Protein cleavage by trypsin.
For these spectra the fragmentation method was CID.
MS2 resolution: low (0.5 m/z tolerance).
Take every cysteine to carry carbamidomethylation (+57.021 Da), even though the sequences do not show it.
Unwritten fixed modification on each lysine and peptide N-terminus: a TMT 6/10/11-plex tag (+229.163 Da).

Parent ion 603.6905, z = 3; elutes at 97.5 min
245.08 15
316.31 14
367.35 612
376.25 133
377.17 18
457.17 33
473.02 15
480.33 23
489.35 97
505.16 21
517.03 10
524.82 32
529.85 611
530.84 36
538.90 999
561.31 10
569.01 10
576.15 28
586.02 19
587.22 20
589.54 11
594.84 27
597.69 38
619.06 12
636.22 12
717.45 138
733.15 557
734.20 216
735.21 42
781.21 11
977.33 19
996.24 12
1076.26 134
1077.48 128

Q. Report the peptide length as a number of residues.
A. 12 residues.

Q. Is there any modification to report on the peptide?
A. No.

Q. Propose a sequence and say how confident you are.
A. {"DVFLGDTVPFIK": "very high, 99%"}

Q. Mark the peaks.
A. 376.25: y1, 367.35: y4++, 524.82: y7++, 977.33: b7, 1076.26: b8, 538.90: b8++, 717.45: b11++, 480.33: b7-H2O++, 529.85: b8-H2O++, 489.35: y2 or b7++, 733.15: y4 or y11++, 597.69: prec-H2O+++, 377.17: y1 isotope

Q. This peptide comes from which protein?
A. PDZ domain-containing protein 8 (Pdzd8, B9EJ80), residues 146 to 157.